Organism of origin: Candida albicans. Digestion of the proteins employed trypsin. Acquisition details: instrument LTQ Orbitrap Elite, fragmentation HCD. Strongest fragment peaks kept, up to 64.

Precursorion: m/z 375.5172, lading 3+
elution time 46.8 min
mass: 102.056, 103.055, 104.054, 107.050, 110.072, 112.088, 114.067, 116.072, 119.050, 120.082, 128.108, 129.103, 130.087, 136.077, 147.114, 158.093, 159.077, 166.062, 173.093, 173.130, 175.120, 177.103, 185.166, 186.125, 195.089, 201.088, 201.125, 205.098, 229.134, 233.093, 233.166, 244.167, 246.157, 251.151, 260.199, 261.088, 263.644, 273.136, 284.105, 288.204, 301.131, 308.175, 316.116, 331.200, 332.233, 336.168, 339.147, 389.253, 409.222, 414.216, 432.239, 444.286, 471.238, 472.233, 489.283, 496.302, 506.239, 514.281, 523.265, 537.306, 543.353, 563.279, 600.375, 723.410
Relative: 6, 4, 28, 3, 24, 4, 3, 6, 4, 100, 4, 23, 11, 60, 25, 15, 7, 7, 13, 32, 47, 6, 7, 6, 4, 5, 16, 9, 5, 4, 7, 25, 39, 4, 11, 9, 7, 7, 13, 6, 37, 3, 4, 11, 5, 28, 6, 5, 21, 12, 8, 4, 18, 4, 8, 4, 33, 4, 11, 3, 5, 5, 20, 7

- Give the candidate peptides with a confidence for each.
  YHLGMNYAR
Confidence in the match: 0.99
Also possible: nothing close

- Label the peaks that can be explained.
  - 175.120: y1
- 246.157: y2
- 409.222: y3
- 523.265: y4
- 301.131: b2
- 414.216: b3
- 471.238: b4
- 158.093: y1-NH3
- 229.134: y2-NH3
- 506.239: y4-NH3
- 273.136: a2
- 308.175: internal-HLG
- 104.054: imm M
- 110.072: imm H
- 112.088: imm R-NH3
- 136.077: imm Y

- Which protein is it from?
  2-oxoglutarate dehydrogenase, mitochondrial (KGD1, A0A1D8PJ26), residues 331 to 339.

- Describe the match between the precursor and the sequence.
  That is an error of +5.7 ppm, since the calculated m/z is 375.5150.

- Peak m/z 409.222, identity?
  That's y3 at m/z 409.222, in other words the last 3 residues (YAR), charge 1+.

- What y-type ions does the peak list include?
  y1, y2, y3 and y4.